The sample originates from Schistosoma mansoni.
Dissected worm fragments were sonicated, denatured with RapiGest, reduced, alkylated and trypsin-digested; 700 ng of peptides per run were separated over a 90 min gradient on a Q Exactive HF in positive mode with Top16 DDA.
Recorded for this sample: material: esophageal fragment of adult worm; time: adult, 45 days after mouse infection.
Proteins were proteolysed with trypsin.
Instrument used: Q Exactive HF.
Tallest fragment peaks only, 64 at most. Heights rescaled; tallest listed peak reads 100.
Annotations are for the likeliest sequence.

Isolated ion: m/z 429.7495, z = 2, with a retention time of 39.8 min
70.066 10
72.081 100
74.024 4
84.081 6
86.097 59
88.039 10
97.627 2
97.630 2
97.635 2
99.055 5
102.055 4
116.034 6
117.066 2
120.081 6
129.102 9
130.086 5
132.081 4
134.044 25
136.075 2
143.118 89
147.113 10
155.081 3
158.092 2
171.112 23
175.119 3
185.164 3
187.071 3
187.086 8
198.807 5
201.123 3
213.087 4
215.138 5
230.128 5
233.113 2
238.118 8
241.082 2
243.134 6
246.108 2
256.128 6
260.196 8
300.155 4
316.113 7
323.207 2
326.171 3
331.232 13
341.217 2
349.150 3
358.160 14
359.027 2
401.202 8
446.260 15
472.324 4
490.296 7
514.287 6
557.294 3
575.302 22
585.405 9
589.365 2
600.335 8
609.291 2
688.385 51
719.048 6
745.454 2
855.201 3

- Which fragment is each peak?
  147.11 is y1 +K | 260.20 is y2 +L | 331.23 is y3 +A | 446.26 is y4 +D | 575.30 is y5 +E | 688.39 is y6 +L | 171.11 is b2 +AV | 129.10 is y1-H2O | 130.09 is y1-NH3 | 557.29 is y5-H2O | 143.12 is a2 | 187.07 is int DA | 215.14 is int LE-CO | 243.13 is int LE | 300.16 is int DAL | 316.11 is int EDA | 358.16 is int LED | 72.08 is imm. V | 84.08 is imm. K-NH3 | 86.10 is imm. L/I | 88.04 is imm. D | 102.06 is imm. E

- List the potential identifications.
  AVLEDALK
ID confidence: 0.99

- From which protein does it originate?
  Spectrin beta chain (A0A3Q0KNV9), residues 696 to 703.